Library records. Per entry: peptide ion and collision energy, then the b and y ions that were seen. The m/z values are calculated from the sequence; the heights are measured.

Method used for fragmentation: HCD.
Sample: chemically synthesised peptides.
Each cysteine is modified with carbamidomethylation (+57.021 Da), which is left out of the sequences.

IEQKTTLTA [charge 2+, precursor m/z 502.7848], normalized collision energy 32
peak 191.103 I=100 y2;
peak 243.134 I=68 b2;
peak 304.187 I=3 y3;
peak 371.193 I=13 b3;
peak 381.721 I=1 y7++;
peak 407.737 I=2 b7++;
peak 458.261 I=6 b8++;
peak 499.287 I=5 b4;
peak 506.282 I=3 y5;
peak 600.335 I=8 b5;
peak 634.377 I=22 y6;
peak 701.383 I=32 b6;
peak 762.436 I=47 y7;
peak 814.467 I=34 b7;
peak 891.478 I=34 y8;
peak 915.515 I=4 b8

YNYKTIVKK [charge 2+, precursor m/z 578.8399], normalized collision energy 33
peak 147.113 I=78 y1;
peak 275.208 I=49 y2;
peak 278.114 I=100 b2;
peak 358.755 I=2 y6++;
peak 374.276 I=22 y3;
peak 440.287 I=13 y7++;
peak 441.177 I=16 b3;
peak 487.360 I=12 y4;
peak 497.308 I=31 y8++;
peak 569.272 I=10 b4;
peak 588.408 I=48 y5;
peak 670.320 I=21 b5;
peak 716.503 I=46 y6;
peak 783.404 I=14 b6;
peak 879.566 I=62 y7;
peak 882.472 I=17 b7;
peak 993.609 I=18 y8;
peak 1010.567 I=5 b8

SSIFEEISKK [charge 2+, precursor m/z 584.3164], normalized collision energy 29
peak 147.113 I=9 y1;
peak 175.071 I=15 b2;
peak 275.208 I=5 y2;
peak 288.155 I=14 b3;
peak 362.240 I=14 y3;
peak 435.224 I=3 b4;
peak 440.742 I=14 y7++;
peak 475.324 I=8 y4;
peak 497.284 I=36 y8++;
peak 540.800 I=13 y9++;
peak 564.266 I=1 b5;
peak 604.366 I=17 y5;
peak 693.309 I=2 b6;
peak 733.409 I=40 y6;
peak 806.393 I=1 b7;
peak 880.477 I=100 y7;
peak 893.425 I=1 b8;
peak 993.562 I=18 y8;
peak 1080.594 I=2 y9

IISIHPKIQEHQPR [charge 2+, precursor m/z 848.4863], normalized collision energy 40
peak 175.119 I=13 y1;
peak 227.175 I=30 b2;
peak 272.172 I=17 y2;
peak 314.207 I=30 b3;
peak 400.230 I=7 y3;
peak 454.241 I=2 y7++;
peak 518.288 I=3 y8++;
peak 537.289 I=24 y4;
peak 564.350 I=4 b5;
peak 566.815 I=8 y9++;
peak 635.344 I=3 y10++;
peak 666.332 I=6 y5;
peak 794.390 I=13 y6;
peak 907.474 I=16 y7;
peak 1035.569 I=12 y8;
peak 1132.622 I=100 y9;
peak 1269.681 I=13 y10;
peak 1382.765 I=1 y11;
peak 1469.797 I=4 y12

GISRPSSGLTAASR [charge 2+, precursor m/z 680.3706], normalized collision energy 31
peak 171.113 I=15 b2;
peak 175.119 I=39 y1;
peak 258.145 I=6 b3;
peak 262.151 I=3 y2;
peak 414.246 I=40 b4;
peak 473.751 I=22 y10++;
peak 478.762 I=9 b10++;
peak 505.273 I=14 y5;
peak 514.280 I=6 b11++;
peak 549.799 I=7 b12++;
peak 595.318 I=6 y12++;
peak 598.331 I=4 b6;
peak 675.378 I=4 y7;
peak 742.384 I=4 b8;
peak 762.410 I=8 y8;
peak 849.442 I=5 y9;
peak 855.468 I=8 b9;
peak 946.495 I=100 y10;
peak 956.516 I=13 b10;
peak 1027.553 I=13 b11;
peak 1098.590 I=13 b12;
peak 1185.622 I=17 b13

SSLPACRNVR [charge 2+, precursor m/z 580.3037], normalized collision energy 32
peak 175.071 I=29 b2;
peak 175.119 I=100 y1;
peak 274.187 I=10 y2;
peak 288.155 I=10 b3;
peak 352.685 I=4 y5++;
peak 388.230 I=15 y3;
peak 436.730 I=85 y7++;
peak 493.272 I=31 y8++;
peak 536.788 I=12 y9++;
peak 544.331 I=6 y4;
peak 772.377 I=8 b7;
peak 872.452 I=29 y7;
peak 886.420 I=17 b8;
peak 985.488 I=38 b9

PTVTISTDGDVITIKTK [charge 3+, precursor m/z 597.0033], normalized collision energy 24
peak 147.113 I=9 y1;
peak 199.108 I=31 b2;
peak 248.160 I=6 y2;
peak 295.697 I=3 y5++;
peak 298.176 I=9 b3;
peak 352.239 I=14 y6++;
peak 376.255 I=9 y3;
peak 399.224 I=14 b4;
peak 401.773 I=14 y7++;
peak 487.798 I=11 y9++;
peak 489.340 I=9 y4;
peak 512.308 I=26 b5;
peak 545.311 I=6 y10++;
peak 590.387 I=54 y5;
peak 595.835 I=11 y11++;
peak 599.340 I=9 b6;
peak 639.351 I=43 y12++;
peak 695.893 I=29 y13++;
peak 700.388 I=3 b7;
peak 703.471 I=43 y6;
peak 746.417 I=74 y14++;
peak 795.951 I=100 y15++;
peak 802.540 I=6 y7;
peak 846.475 I=37 y16++;
peak 917.567 I=3 y8;
peak 974.588 I=6 y9;
peak 987.463 I=37 b10;
peak 1086.531 I=11 b11;
peak 1089.615 I=6 y10;
peak 1277.695 I=6 y12

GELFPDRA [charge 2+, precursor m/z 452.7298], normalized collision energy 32
peak 187.071 I=33 b2;
peak 229.622 I=8 y4++;
peak 246.156 I=15 y2;
peak 300.155 I=15 b3;
peak 303.156 I=2 y5++;
peak 361.183 I=4 y3;
peak 458.236 I=100 y4;
peak 605.304 I=46 y5;
peak 718.388 I=24 y6

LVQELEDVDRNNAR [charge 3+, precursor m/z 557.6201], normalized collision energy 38
peak 175.119 I=34 y1;
peak 213.160 I=17 b2;
peak 246.156 I=7 y2;
peak 315.675 I=55 y5++;
peak 341.218 I=3 b3;
peak 360.199 I=6 y3;
peak 373.189 I=6 y6++;
peak 422.723 I=84 y7++;
peak 470.261 I=5 b4;
peak 474.242 I=15 y4;
peak 480.236 I=45 y8++;
peak 544.758 I=39 y9++;
peak 601.300 I=69 y10++;
peak 630.343 I=12 y5;
peak 665.821 I=62 y11++;
peak 729.850 I=100 y12++;
peak 779.384 I=28 y13++;
peak 827.415 I=10 b7;
peak 844.438 I=2 y7;
peak 959.465 I=1 y8

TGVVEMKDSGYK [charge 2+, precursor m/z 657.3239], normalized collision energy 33
peak 147.113 I=26 y1;
peak 159.076 I=36 b2;
peak 258.145 I=100 b3;
peak 310.176 I=7 y2;
peak 357.213 I=11 b4;
peak 367.198 I=6 y3;
peak 414.700 I=6 y7++;
peak 454.230 I=48 y4;
peak 479.221 I=8 y8++;
peak 486.256 I=8 b5;
peak 528.755 I=54 y9++;
peak 569.257 I=26 y5;
peak 578.289 I=17 y10++;
peak 606.800 I=22 y11++;
peak 617.296 I=3 b6;
peak 697.352 I=29 y6;
peak 745.391 I=1 b7;
peak 828.392 I=59 y7;
peak 860.418 I=12 b8;
peak 947.450 I=1 b9;
peak 957.435 I=86 y8;
peak 1004.472 I=4 b10;
peak 1056.503 I=77 y9;
peak 1155.571 I=6 y10;
peak 1167.535 I=3 b11;
peak 1212.593 I=3 y11

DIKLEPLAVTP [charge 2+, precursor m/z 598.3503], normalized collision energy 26
peak 116.071 I=100 y1;
peak 217.118 I=97 y2;
peak 229.118 I=3 b2;
peak 316.187 I=2 y3;
peak 348.700 I=2 b6++;
peak 357.213 I=2 b3;
peak 405.242 I=6 b7++;
peak 440.761 I=40 b8++;
peak 470.297 I=4 b4;
peak 490.295 I=25 b9++;
peak 540.819 I=58 b10++;
peak 597.361 I=4 y6;
peak 599.340 I=19 b5;
peak 696.393 I=2 b6;
peak 809.477 I=15 b7;
peak 880.514 I=66 b8;
peak 967.582 I=3 y9;
peak 979.582 I=57 b9;
peak 1080.630 I=43 b10

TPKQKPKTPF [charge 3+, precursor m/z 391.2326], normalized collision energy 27
peak 166.086 I=43 y1;
peak 199.108 I=16 b2;
peak 263.139 I=76 y2;
peak 292.182 I=27 b5++;
peak 295.171 I=44 y5++;
peak 327.203 I=55 b3;
peak 340.708 I=3 b6++;
peak 359.218 I=2 y6++;
peak 364.187 I=21 y3;
peak 404.756 I=50 b7++;
peak 423.248 I=2 y7++;
peak 455.279 I=100 b8++;
peak 487.295 I=27 y8++;
peak 492.282 I=9 y4;
peak 503.806 I=38 b9++;
peak 535.821 I=87 y9++;
peak 583.356 I=14 b5;
peak 589.334 I=65 y5;
peak 680.409 I=4 b6;
peak 717.429 I=6 y6;
peak 808.504 I=11 b7;
peak 845.488 I=4 y7

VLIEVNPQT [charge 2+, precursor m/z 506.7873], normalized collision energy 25
peak 120.066 I=45 y1;
peak 213.160 I=100 b2;
peak 248.124 I=5 y2;
peak 326.244 I=12 b3;
peak 345.177 I=69 y3;
peak 455.286 I=30 b4;
peak 459.220 I=26 y4;
peak 554.355 I=24 b5;
peak 668.398 I=58 b6;
peak 687.331 I=6 y6;
peak 800.415 I=20 y7;
peak 893.509 I=10 b8

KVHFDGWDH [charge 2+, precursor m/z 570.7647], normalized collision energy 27
peak 156.077 I=60 y1;
peak 228.171 I=7 b2;
peak 271.104 I=15 y2;
peak 365.230 I=13 b3;
peak 457.183 I=100 y3;
peak 493.230 I=2 b8++;
peak 506.717 I=17 y8++;
peak 512.298 I=6 b4;
peak 514.204 I=15 y4;
peak 627.325 I=10 b5;
peak 629.231 I=13 y5;
peak 776.300 I=34 y6;
peak 870.426 I=5 b7;
peak 913.359 I=33 y7;
peak 985.453 I=27 b8;
peak 1012.427 I=7 y8